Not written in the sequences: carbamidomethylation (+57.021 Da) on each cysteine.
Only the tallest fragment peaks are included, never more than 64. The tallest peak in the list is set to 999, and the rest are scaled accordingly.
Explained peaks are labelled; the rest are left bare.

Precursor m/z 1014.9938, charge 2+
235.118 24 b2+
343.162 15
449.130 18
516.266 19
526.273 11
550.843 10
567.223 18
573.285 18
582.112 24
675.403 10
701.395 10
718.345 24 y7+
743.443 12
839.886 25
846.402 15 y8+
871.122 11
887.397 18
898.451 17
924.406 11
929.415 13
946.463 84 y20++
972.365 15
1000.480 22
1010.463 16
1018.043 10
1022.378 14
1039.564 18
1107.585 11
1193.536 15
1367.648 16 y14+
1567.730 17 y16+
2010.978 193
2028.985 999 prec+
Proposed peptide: HPGAVAEPQGPAAQEASANAR
Certainty: very likely
Alternative assignments: -
Modified residues: none; Chemical formula: C84H133N29O30; Calculated monoisotopic mass: 2027.9773 Da; Error: -2.1 ppm; Bonds covered: 6 of 20; Source protein: Conserved hypothetical membrane protein (CCNA_03084, A0A0H3CBD1); Species: Caulobacter vibrioides; Precursor neutral mass: 2027.973 Da

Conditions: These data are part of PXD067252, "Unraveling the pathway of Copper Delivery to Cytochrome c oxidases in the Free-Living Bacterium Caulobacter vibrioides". The analysed material came from Caulobacter vibrioides NA1000. Experimental condition: strain: NA1000; material: whole cells. Cleaved with trypsin. Recorded on timsTOF Pro.